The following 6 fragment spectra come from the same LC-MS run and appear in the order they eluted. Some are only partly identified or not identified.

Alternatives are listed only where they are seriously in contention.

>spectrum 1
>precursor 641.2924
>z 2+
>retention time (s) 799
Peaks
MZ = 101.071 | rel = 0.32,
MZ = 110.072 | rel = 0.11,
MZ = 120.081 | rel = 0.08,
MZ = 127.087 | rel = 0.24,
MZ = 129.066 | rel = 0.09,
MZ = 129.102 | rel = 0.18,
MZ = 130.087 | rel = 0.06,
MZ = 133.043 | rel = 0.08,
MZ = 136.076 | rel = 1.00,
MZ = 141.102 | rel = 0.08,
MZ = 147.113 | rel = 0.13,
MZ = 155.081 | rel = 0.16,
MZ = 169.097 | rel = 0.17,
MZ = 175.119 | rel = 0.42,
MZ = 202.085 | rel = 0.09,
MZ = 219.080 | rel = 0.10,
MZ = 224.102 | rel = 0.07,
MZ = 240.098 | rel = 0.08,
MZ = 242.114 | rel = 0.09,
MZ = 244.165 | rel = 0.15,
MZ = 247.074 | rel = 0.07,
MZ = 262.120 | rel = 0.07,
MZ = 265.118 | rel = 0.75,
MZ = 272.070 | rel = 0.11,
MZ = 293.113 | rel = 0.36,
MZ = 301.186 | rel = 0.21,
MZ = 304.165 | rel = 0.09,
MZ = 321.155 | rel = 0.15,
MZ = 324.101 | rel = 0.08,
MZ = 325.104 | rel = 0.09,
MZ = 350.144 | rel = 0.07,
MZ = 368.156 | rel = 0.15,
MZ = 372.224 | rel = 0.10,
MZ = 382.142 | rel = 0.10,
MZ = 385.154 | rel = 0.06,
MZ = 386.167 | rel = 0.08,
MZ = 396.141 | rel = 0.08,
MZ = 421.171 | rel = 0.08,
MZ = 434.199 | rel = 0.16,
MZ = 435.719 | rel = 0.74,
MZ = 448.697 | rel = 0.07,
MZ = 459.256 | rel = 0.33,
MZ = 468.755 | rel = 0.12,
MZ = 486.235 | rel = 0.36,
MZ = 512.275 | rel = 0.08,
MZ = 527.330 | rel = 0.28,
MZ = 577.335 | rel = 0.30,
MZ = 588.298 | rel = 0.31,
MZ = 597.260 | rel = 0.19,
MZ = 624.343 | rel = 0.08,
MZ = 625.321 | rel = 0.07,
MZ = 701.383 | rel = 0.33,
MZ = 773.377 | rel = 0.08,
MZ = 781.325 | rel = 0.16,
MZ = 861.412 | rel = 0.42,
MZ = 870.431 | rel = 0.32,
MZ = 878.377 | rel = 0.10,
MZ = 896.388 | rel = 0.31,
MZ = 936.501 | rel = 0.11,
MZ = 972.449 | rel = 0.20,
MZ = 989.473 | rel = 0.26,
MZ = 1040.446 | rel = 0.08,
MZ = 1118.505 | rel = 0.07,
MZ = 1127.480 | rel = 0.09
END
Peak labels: imm Y (136.076) | a2 (265.118) | y8 (861.412) | b2 (293.113) | y9-H2O(2+) (486.235) | y7 (701.383) | y5 (459.256) | imm Q (101.071) | y6 (588.298) | y9 (989.473) | int GP-CO (127.087) | y3 (301.186) | y9-NH3 (972.449) | y1-H2O (129.102) | int GP (155.081) | y2 (244.165) | y1 (147.113) | y4 (372.224) | int AG (129.066) | b3 (421.171) | imm C(cam) (133.043) | y10 (1118.505) | y1-NH3 (130.087)
Rank 1: YEQC(cam)LESAGPK - confident
Matched intensity: 52% | Bonds covered: 10 of 10 | Observed mass: 1280.570 Da

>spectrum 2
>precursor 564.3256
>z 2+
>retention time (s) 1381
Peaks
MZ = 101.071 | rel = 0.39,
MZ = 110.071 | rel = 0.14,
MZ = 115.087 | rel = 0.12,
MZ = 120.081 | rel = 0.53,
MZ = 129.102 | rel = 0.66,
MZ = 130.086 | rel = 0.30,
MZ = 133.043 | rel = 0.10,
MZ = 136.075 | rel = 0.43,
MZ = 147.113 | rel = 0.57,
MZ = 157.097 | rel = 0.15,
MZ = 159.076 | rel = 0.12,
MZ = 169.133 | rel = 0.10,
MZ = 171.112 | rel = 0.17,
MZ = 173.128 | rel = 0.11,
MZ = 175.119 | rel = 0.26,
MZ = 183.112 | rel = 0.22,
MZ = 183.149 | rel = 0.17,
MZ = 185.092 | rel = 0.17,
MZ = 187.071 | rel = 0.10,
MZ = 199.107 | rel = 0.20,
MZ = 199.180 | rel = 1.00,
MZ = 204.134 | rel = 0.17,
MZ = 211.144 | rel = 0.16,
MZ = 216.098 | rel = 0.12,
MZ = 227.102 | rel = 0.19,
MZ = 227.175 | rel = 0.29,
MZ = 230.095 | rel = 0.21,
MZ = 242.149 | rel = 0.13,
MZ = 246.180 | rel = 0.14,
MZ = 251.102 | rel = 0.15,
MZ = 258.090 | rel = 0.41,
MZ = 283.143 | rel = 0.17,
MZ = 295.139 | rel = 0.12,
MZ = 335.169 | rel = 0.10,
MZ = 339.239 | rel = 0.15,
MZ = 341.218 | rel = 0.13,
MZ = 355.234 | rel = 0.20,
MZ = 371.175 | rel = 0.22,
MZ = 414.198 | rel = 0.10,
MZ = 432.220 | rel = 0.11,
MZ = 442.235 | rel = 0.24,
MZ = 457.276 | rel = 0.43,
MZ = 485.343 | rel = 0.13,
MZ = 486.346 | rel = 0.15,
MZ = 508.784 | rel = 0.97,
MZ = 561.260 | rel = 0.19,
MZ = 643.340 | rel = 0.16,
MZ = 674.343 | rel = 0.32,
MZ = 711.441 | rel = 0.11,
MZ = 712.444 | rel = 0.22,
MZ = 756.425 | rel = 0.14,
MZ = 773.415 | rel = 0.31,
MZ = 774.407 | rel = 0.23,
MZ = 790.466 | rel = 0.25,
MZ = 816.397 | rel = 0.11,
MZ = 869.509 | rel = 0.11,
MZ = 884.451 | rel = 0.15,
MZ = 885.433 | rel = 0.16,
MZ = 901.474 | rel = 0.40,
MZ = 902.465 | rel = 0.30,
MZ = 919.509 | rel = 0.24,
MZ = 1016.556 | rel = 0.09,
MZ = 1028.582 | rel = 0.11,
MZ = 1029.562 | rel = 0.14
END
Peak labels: a2 (199.180) | y7 (901.474) | imm Q (101.071) | y5 (674.343) | y6 (773.415) | b2 (227.175) | y1 (175.119) | y7-H2O(2+) (442.235) | b3 (355.234) | y4 (561.260) | y7-NH3 (884.451) | int IQV (341.218) | y3 (432.220)
Rank 1: IIQVIEQER - confident
Matched intensity: 27% | Bonds covered: 6 of 8 | Observed mass: 1126.637 Da

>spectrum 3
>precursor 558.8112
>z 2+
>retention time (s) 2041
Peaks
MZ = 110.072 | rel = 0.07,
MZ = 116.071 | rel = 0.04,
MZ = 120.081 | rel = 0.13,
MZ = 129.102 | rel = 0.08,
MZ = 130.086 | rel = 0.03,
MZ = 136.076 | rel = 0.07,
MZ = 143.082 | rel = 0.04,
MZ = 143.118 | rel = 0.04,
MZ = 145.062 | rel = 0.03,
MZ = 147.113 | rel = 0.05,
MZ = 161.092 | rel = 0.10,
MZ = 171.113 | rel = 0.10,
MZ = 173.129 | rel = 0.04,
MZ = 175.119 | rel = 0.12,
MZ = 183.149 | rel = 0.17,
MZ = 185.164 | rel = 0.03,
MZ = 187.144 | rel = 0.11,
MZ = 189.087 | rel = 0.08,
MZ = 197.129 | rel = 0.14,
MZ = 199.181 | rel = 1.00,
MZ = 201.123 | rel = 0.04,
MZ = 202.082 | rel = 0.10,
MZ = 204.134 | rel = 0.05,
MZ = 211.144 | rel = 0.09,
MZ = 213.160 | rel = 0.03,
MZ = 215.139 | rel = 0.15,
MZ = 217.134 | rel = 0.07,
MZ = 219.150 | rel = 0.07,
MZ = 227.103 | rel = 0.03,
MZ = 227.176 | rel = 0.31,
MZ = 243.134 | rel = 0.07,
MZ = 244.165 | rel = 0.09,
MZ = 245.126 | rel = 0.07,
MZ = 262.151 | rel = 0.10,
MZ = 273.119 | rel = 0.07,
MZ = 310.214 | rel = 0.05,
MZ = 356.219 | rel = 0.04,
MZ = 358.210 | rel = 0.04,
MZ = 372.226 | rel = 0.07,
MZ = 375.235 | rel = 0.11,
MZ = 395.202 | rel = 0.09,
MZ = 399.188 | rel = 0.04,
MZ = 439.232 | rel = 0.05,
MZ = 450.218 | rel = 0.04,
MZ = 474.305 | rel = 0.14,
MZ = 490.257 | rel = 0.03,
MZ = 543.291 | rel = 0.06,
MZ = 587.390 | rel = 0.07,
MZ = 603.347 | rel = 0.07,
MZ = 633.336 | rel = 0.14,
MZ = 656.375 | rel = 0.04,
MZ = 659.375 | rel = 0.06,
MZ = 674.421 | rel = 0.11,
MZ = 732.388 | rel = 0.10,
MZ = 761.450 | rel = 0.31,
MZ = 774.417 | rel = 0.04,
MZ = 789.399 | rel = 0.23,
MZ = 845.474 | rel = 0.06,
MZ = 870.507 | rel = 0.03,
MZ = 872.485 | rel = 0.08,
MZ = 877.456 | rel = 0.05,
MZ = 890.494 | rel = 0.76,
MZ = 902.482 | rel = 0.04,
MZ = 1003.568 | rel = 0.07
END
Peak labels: y7 (789.399) | b2 (215.139) | b2-H2O (197.129) | a2 (187.144) | y7(2+) (395.202) | y1-H2O (129.102) | y1 (147.113) | b3-H2O (310.214) | y8 (902.482) | y4 (450.218) | y1-NH3 (130.086)
Rank 1: ITIPEITSDK - probable
Matched intensity: 15% | Bonds covered: 4 of 9 | Observed mass: 1115.608 Da

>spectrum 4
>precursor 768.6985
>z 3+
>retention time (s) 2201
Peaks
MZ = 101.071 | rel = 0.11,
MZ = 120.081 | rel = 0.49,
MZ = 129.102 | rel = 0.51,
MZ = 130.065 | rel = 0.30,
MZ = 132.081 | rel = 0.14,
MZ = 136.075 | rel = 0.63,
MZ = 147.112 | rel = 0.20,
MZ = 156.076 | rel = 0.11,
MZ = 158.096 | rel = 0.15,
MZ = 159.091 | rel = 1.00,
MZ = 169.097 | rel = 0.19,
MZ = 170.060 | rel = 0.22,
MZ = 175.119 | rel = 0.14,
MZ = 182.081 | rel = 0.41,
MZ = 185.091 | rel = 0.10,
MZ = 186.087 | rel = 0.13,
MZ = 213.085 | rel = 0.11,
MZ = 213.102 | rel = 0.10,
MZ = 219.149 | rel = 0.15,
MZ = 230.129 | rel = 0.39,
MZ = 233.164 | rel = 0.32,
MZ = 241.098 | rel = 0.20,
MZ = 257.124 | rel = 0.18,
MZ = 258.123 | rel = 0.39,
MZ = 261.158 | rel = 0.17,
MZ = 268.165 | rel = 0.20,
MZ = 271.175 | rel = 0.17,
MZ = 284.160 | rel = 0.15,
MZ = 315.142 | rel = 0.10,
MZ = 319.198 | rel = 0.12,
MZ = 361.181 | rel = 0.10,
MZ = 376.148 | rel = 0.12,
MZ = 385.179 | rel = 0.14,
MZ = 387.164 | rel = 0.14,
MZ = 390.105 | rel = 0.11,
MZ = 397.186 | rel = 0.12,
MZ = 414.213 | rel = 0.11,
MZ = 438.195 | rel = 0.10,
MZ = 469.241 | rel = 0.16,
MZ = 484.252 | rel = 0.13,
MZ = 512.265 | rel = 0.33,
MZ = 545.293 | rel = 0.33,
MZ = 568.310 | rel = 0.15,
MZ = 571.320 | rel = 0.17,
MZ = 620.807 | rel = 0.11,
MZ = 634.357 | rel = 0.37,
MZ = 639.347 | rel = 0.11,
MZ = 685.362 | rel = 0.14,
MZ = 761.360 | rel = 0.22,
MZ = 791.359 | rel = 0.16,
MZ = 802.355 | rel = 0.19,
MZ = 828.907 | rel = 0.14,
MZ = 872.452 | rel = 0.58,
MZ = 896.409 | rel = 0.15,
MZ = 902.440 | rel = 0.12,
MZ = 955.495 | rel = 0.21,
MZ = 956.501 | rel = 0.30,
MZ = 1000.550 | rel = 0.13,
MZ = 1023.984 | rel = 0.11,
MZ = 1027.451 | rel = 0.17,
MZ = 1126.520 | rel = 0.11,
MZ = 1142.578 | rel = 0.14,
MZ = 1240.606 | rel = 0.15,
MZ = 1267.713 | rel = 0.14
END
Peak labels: imm W (159.091) | y8 (872.452) | y1-H2O (129.102) | imm F (120.081) | a2 (230.129) | b2 (258.123) | y12(2+) (634.357) | y5 (545.293) | y1 (147.112) | int PAV (268.165) | b3 (387.164) | y12 (1267.713) | y15(2+) (828.907) | y9 (1000.550) | y16(2+) (902.440) | y3 (319.198) | y18(2+) (1023.984) | int C(cam)ND (390.105)
Rank 1: WAENFC(cam)NDPAVKPVMPETAK - confident
Matched intensity: 40% | Bonds covered: 10 of 19 | Observed mass: 2303.074 Da

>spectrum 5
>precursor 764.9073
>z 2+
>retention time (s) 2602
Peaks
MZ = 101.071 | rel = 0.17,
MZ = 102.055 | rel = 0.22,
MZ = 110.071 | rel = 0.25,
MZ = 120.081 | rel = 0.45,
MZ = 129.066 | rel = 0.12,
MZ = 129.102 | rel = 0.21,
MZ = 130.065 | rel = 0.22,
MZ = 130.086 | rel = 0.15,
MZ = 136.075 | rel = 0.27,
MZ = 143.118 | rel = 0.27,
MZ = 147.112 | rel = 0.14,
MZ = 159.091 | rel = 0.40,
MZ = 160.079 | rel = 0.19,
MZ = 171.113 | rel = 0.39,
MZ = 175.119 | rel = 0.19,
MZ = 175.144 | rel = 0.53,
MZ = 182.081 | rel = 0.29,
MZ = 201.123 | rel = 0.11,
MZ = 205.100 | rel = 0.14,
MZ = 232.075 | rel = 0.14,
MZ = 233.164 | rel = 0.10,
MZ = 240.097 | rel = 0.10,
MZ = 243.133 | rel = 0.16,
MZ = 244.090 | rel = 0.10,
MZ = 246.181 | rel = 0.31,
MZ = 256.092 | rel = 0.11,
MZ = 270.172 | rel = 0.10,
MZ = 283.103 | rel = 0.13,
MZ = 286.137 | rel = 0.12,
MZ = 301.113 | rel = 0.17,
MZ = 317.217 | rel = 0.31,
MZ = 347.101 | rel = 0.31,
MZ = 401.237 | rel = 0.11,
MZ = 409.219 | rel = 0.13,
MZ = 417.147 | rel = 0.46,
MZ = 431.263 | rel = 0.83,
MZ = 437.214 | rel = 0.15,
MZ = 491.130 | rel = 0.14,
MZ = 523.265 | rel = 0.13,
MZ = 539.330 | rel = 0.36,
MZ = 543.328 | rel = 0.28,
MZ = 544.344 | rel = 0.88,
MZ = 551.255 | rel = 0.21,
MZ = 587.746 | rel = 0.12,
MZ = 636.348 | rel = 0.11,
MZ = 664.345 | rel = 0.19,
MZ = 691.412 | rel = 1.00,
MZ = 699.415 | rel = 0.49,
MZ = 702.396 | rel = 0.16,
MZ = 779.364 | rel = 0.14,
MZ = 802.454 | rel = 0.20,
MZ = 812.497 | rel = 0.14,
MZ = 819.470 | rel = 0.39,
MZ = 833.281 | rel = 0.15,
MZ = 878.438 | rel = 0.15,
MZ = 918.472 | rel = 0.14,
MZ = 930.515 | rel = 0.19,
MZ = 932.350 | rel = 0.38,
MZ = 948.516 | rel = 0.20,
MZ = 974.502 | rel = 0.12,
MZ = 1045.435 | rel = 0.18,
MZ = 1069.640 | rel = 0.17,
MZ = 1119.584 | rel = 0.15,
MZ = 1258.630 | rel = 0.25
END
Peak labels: imm W (159.091) | b3 (347.101) | y4 (543.328) | imm E (102.055) | y1-H2O (129.102) | y9 (1069.640) | y1-NH3 (130.086) | y1 (147.112) | b2 (232.075)
Rank 1: AC(cam)DLGLEVKPWIK - likely / GIVDSEDLPLNISR isolated at M+1 - unlikely
More than one sequence is compatible with the scan.
Observed mass: 1527.800 Da

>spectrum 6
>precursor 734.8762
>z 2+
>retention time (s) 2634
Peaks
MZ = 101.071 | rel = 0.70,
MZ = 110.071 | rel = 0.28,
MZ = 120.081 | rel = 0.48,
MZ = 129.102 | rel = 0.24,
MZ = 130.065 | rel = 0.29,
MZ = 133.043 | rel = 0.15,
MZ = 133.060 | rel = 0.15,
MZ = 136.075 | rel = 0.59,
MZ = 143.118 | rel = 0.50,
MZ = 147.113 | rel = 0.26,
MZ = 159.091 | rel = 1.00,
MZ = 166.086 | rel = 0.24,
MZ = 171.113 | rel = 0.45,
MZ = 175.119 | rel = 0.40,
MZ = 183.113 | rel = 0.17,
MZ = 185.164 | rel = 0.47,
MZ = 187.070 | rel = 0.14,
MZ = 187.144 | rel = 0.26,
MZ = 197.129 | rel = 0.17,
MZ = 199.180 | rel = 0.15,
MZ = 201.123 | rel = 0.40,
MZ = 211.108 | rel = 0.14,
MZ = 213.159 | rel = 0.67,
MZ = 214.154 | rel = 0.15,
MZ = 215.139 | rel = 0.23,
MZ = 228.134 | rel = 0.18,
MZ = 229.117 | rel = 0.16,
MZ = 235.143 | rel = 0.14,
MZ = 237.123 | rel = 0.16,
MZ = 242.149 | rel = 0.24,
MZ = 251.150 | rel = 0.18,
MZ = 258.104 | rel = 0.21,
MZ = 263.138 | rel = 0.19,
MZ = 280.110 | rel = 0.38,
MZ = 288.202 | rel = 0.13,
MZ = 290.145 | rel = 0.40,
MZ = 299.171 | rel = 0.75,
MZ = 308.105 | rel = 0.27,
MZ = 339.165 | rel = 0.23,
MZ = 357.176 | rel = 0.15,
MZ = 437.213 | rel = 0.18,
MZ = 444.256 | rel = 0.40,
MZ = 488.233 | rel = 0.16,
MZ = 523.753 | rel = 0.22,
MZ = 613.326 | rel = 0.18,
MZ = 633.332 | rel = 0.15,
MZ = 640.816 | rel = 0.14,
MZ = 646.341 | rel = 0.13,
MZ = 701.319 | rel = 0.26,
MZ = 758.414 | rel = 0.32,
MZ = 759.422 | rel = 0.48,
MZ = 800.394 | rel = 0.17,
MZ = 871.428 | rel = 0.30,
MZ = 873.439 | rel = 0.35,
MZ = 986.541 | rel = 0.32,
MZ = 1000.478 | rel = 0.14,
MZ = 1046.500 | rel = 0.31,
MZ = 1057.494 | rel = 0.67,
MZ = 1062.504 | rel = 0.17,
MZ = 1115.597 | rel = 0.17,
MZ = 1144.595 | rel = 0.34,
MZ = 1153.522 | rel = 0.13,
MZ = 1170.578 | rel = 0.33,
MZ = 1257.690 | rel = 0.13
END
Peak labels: b3 (299.171) | imm Q (101.071) | y9 (1057.494) | imm Y (136.075) | a2 (143.118) | b2 (171.113) | y1 (175.119) | y10 (1170.578) | y7 (871.428) | y5 (701.319) | y6 (800.394) | int GEAV (357.176) | y8 (1000.478) | y11-H2O(2+) (640.816)
Rank 1: GIQLGEAVYEYAR - confident
Matched intensity: 30% | Bonds covered: 8 of 12 | Observed mass: 1467.738 Da

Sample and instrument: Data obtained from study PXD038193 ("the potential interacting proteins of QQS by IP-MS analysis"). Biological source: Arabidopsis thaliana. The study looks for proteins that interact with QQS in Arabidopsis anthers at flower stages 12-15. Anthers from plants overexpressing tagged QQS (35S:QQS-Flag or 35S:QQS-GFP) and from wild type were immunoprecipitated with anti-FLAG or anti-GFP and analysed by MS. Wild type serves as the background control for each tag. Sample conditions: material: anthers; time: flower stage 12-15; genotype: QQS overexpression (35S:QQS-Flag); extract: anti-FLAG immunoprecipitation. The proteins had been digested by trypsin. Peptides were fragmented with HCD and the spectra were recorded on LTQ.